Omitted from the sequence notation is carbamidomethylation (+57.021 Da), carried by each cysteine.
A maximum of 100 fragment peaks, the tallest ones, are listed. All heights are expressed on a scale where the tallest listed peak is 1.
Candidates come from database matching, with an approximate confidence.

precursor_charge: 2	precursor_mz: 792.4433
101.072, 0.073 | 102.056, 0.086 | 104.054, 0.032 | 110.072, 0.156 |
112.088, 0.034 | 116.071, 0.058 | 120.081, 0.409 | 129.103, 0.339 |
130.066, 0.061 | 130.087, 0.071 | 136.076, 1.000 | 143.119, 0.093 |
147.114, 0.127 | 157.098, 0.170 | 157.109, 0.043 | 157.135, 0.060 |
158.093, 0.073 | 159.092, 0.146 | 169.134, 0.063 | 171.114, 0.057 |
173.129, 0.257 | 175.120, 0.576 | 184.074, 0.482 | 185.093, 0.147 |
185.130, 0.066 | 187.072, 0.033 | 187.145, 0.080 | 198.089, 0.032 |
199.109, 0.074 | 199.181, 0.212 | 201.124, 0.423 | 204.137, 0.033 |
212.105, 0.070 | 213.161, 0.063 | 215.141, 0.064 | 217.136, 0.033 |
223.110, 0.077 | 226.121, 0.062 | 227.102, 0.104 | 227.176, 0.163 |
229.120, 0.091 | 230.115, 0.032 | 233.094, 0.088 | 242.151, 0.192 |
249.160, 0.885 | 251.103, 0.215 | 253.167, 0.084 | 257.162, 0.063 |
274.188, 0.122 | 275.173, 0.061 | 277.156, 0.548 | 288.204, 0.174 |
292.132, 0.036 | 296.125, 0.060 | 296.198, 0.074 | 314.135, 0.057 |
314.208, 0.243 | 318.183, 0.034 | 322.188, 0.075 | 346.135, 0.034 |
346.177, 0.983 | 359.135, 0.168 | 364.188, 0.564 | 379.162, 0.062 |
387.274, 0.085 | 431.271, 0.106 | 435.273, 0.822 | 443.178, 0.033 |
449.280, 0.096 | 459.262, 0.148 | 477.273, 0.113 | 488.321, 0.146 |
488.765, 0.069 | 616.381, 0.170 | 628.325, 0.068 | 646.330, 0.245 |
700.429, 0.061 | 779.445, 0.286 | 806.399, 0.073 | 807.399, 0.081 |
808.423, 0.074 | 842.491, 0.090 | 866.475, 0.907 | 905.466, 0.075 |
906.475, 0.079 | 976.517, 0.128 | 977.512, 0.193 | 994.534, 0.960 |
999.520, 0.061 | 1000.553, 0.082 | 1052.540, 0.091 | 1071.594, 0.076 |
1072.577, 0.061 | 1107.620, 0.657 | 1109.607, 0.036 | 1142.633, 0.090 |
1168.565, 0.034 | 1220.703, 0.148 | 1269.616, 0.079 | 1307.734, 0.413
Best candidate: IYSLLQSYQTLVR (0.99)
Elemental formula: C73H118N18O21 | Calculated mass: 1582.8719 Da | Mass error: +0.1 ppm | Matched intensity: 65% | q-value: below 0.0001 | Organism: Neurospora crassa | Observed mass: 1582.872 Da | Order not fixed by the main ion series: I1-Y2
Peak identities:
ion	m/z
Imm-Q	101.072
Imm-R-NH3	112.088
Imm-Y	136.076
y1-H2O	157.109
y1-NH3	158.093
int SL-CO	173.129
y1	175.120
int TL-CO	187.145
int LL-CO	199.181
int SL	201.124
int QT-H2O	212.105
int LV	213.161
int TL	215.141
int YS-CO	223.110
int LL	227.176
int QT	230.115
int YS-H2O	233.094
int LQ	242.151
a2	249.160
int YS	251.103
y2-NH3	257.162
y2	274.188
b2	277.156
int YQ	292.132
int SLL-H2O	296.198
int SLL	314.208
b3-H2O	346.177
b3	364.188
int QSY	379.162
y3	387.274
a4	449.280
b4-H2O	459.262
b4	477.273
y4	488.321
y8-H2O++	488.765
y5	616.381
y6	779.445
y7	866.475
y8-H2O	976.517
y8-NH3	977.512
y8	994.534
y9	1107.620
y10	1220.703
y11	1307.734

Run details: The biological material was derived from Neurospora crassa. Sample conditions: strain: FGSC 2489; genotype: wild type; medium: Vogel's salts, pre-grown on 2% sucrose; treatment: D-xylose; dose: 2 mM; time: 2 minute. Protein digestion was performed with trypsin. MS/MS acquired on Q Exactive.